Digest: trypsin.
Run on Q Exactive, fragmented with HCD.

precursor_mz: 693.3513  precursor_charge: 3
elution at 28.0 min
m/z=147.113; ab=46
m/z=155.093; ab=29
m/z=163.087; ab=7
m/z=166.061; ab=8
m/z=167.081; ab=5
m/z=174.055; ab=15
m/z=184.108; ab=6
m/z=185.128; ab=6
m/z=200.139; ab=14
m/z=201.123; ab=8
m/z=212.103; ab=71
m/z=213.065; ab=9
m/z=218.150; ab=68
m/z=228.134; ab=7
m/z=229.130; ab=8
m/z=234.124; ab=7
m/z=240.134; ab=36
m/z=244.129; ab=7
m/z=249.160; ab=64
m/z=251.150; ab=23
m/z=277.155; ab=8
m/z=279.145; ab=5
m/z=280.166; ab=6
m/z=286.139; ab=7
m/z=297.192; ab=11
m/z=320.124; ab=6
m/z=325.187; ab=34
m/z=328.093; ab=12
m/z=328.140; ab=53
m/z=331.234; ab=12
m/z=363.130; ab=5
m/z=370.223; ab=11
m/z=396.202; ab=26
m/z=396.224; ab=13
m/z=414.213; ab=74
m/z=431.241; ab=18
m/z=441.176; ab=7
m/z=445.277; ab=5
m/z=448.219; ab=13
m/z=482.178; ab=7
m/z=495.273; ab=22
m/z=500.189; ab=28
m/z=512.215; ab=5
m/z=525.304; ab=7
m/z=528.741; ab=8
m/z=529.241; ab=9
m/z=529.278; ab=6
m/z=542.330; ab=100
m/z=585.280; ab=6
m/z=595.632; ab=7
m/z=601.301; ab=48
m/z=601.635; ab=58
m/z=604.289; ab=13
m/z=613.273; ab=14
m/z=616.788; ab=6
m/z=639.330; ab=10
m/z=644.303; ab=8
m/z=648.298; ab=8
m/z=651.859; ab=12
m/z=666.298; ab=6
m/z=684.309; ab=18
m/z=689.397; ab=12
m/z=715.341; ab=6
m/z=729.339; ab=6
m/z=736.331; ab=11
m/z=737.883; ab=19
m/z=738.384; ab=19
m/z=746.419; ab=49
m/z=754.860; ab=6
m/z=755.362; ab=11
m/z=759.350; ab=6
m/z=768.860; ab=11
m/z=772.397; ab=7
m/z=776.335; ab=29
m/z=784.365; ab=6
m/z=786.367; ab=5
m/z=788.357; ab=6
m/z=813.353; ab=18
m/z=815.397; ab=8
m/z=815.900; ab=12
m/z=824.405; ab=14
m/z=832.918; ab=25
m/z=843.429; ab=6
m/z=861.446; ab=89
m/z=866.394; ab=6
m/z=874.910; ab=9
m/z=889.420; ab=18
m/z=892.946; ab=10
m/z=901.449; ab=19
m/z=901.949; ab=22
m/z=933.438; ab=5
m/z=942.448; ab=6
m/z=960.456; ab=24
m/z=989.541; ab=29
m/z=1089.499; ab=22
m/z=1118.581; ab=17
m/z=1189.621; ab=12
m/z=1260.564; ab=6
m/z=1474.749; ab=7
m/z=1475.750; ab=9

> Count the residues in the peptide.
18 residues in total.

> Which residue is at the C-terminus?
K (lysine).

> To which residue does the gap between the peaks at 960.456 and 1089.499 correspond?
Here the gap is 129.043, a match for glutamate (E) with its residue mass of 129.043.

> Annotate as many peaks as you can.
{"147.113": "y(1)", "184.108": "int(PN-CO)", "185.128": "int(LA)", "200.139": "y(2)-H2O", "201.123": "y(2)-NH3", "212.103": "int(PN)", "218.150": "y(2)", "228.134": "int(NI)", "244.129": "int(KD)", "249.160": "a(2)", "251.150": "int(LH)", "277.155": "b(2)", "286.139": "int(GDL)", "320.124": "int(DGF)", "325.187": "int(PNI)", "328.140": "int(HW(kyn))", "331.234": "y(3)", "363.130": "int(W(kyn)GD)", "396.202": "b(3)-H2O", "396.224": "int(PNIA)", "414.213": "b(3)", "445.277": "y(4)", "448.219": "int(KDGF)", "495.273": "y(9)++", "500.189": "int(HW(kyn)GD)", "525.304": "y(5)-NH3", "542.330": "y(5)", "601.301": "y(16)+++", "601.635": "y(16)+++ M+1", "604.289": "b(4)", "651.859": "y(12)++", "689.397": "y(6)", "737.883": "y(14)++", "738.384": "y(14)++ M+1", "746.419": "y(7)", "768.860": "b(13)++", "776.335": "b(6)", "824.405": "y(15)-NH3++", "832.918": "y(15)++", "843.429": "y(8)-H2O", "861.446": "y(8)", "889.420": "b(7)", "901.449": "y(16)++", "901.949": "y(16)++ M+1", "942.448": "b(8)-H2O", "960.456": "b(8)", "989.541": "y(9)", "1089.499": "b(9)", "1118.581": "y(10)", "1189.621": "y(11)", "1474.749": "y(14)", "1475.750": "y(14) M+1"}

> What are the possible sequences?
YLHW(kyn)GDLAEKDGFPNIAK (confidence 0.90)